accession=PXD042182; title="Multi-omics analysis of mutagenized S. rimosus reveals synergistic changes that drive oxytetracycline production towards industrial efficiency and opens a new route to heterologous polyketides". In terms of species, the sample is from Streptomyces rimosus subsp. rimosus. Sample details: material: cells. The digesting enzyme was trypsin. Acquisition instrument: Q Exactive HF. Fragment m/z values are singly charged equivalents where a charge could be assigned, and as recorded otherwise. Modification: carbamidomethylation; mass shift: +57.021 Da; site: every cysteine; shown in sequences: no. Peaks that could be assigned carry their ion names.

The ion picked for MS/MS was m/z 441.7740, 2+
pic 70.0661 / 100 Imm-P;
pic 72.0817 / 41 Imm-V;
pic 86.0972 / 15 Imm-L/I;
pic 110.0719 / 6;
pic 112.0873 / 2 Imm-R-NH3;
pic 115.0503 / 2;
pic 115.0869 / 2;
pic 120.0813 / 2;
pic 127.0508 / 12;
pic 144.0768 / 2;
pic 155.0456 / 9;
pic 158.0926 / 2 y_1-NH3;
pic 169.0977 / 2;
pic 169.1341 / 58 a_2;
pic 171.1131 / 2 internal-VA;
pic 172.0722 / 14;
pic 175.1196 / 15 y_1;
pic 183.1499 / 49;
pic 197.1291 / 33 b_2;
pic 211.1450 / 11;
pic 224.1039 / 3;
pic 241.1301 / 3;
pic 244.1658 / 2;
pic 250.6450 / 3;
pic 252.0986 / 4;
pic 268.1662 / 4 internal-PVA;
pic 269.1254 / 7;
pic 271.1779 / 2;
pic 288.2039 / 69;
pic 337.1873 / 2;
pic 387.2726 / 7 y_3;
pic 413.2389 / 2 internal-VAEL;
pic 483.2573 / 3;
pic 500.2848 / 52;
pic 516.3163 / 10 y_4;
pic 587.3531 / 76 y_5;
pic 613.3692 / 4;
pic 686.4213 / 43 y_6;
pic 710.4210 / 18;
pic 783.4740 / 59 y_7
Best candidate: VPVAELVR [likely, 80%]; alternatively VPALDVLR [unlikely, 15%]
The fragments do not clearly separate these candidates.